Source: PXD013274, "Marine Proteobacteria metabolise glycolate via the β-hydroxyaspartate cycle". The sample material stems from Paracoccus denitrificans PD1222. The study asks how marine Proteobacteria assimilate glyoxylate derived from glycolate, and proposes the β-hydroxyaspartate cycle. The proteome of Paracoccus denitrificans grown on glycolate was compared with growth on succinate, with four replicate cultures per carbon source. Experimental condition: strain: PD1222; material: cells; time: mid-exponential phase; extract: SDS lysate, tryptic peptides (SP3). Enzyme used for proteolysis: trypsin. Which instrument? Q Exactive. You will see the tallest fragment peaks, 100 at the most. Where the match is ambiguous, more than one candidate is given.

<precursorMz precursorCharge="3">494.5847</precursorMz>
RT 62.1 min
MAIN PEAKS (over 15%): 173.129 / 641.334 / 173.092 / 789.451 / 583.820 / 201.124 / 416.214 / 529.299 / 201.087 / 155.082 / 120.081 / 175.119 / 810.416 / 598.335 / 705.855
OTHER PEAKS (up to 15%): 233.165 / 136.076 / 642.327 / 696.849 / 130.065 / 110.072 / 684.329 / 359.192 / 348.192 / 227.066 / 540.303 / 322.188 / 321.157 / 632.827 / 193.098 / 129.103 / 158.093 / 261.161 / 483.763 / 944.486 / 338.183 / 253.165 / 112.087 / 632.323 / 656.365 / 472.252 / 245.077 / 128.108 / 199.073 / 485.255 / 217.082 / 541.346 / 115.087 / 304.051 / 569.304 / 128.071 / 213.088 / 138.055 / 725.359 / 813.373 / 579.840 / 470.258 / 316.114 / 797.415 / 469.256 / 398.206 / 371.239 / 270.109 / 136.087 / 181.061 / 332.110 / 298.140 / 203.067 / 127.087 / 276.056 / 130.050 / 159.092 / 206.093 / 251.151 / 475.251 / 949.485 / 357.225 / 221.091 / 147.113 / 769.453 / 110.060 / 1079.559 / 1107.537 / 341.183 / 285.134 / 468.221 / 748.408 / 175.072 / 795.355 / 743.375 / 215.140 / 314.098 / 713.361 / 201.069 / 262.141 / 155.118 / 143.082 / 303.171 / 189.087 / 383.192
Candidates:
1. AEDSLRPDLFYR [secure, 99%]
Calculated monoisotopic mass: 1480.7310 Da
Mass error: +0.8 ppm
Intensity explained: 50%
From protein: Two component, sigma54 specific, transcriptional regulator, Fis family (Pden_2964, A1B6A4)
Annotated peaks:
641.33: y10²⁺
173.09: a2
583.82: y9²⁺
201.09: b2
120.08: imm(F)
175.12: y1
810.42: y6
598.34: y4
705.86: y11²⁺
233.17: int(LF-CO)
136.08: imm(Y)
696.85: y11-H2O²⁺
227.07: int(ED-H2O)
540.30: y8²⁺
321.16: y2-NH3
632.83: y10-H2O²⁺ isotope
158.09: y1-NH3
261.16: int(LF)
483.76: y7²⁺
338.18: y2
112.09: imm(R-NH3)
632.32: y10-H2O²⁺
472.25: int(DSLR)
245.08: int(ED)
485.26: y3
217.08: int(ED-CO)
213.09: int(PD)
316.11: b3
332.11: int(EDS)
203.07: int(DS)
475.25: y7-NH3²⁺
949.49: y7-NH3
357.23: int(SLR)
468.22: y3-NH3
175.07: int(DS-CO)
314.10: int(EDS-H2O)
713.36: y5
Probable co-eluting peptide: TVFIIGPDK/2 at m/z 495.29, with y1 147.11, b2 201.12, y2 262.14, b3 348.19, y3 359.19, y4 416.21, y5 529.30, y7 789.45